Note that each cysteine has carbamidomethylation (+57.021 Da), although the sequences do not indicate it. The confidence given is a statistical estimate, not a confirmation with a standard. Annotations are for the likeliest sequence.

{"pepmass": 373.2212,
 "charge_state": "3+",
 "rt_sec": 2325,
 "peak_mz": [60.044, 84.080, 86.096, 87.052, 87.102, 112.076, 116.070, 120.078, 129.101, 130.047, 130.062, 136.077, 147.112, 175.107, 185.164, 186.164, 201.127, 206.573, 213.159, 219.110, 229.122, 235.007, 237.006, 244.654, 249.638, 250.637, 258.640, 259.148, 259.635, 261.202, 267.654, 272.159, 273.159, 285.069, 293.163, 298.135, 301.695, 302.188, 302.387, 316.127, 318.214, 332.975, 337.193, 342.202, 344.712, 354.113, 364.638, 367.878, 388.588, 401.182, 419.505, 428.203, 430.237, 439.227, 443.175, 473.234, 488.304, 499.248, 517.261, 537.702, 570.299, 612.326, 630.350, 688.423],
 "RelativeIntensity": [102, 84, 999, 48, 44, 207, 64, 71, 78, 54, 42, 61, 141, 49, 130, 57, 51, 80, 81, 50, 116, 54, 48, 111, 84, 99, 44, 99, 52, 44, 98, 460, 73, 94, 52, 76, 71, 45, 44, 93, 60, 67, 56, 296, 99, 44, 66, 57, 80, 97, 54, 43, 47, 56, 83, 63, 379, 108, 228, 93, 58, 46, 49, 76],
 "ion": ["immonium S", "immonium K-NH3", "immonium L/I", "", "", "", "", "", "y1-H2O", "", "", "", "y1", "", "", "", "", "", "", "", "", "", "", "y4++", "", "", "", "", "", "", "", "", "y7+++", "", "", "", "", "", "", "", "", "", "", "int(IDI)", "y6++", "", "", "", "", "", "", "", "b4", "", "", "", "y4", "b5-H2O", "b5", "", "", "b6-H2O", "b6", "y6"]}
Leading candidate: KTAESIDILK
ID confidence: 90%
Modified residues: none
Elemental formula: C49H88N12O17
Theoretical neutral mass: 1116.6390 Da
Mass error: +2.4 ppm
Share of listed intensity explained: 44%
Bonds covered: 5 of 9
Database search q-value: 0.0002
Order taken from the database: K1-A3, D7-L9

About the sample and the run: Material from Morus alba was analysed. Recorded for this sample: material: suspension culture cells; extract: total protein, phenol extraction, tryptic digest; time: 48 h. The peptides come from proteins digested with trypsin. Note that the data were acquired on 6550 iFunnel Q-TOF LC/MS with CID fragmentation.